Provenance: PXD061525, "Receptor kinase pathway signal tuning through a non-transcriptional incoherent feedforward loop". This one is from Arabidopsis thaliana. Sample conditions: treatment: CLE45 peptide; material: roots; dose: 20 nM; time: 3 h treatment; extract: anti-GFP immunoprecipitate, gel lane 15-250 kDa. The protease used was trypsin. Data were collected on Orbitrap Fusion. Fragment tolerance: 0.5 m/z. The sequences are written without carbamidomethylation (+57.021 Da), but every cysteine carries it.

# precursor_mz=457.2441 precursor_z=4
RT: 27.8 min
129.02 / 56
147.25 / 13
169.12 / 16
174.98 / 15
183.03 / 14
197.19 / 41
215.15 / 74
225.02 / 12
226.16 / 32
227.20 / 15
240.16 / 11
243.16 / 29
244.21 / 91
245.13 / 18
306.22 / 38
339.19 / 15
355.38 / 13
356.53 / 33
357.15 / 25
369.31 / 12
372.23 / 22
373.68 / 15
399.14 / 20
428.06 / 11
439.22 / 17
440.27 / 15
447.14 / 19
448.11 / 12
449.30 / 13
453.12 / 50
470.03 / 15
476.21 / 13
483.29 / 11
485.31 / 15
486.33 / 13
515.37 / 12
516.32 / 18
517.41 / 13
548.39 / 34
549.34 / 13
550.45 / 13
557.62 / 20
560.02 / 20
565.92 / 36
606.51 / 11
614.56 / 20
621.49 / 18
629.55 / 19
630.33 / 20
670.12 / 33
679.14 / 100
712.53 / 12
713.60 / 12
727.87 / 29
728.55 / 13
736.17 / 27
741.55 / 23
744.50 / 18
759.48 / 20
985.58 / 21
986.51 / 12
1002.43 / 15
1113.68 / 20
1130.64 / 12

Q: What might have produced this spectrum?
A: IELNPEKEEDEKKPK (prob. 0.99)

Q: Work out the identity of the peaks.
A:
ion	m/z
y_1	147.25
y_2	244.21
y_3	372.23
y_5	629.55
y_6	744.50
y_8	1002.43
y_9	1130.64
y_9^2+	565.92
y_10^2+	630.33
y_11^2+	679.14
y_12^2+	736.17
b_2	243.16
b_12^2+	727.87
y_1-H2O	129.02
y_2-H2O	226.16
y_4-NH3	483.29
y_11-H2O^2+	670.12
a_2	215.15

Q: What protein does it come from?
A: Methionine--tRNA ligase, chloroplastic/mitochondrial (OVA1, Q9M2T9), residues 580 to 594; it is shared, with other genes numbering 3.

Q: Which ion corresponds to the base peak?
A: m/z 679.14 = y_11^2+; the last 11 residues (PEKEEDEKKPK), charge 2+.

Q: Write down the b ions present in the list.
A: b2 and b12.

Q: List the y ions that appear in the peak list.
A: y1, y2, y3, y5, y6, y8, y9, y10, y11 and y12.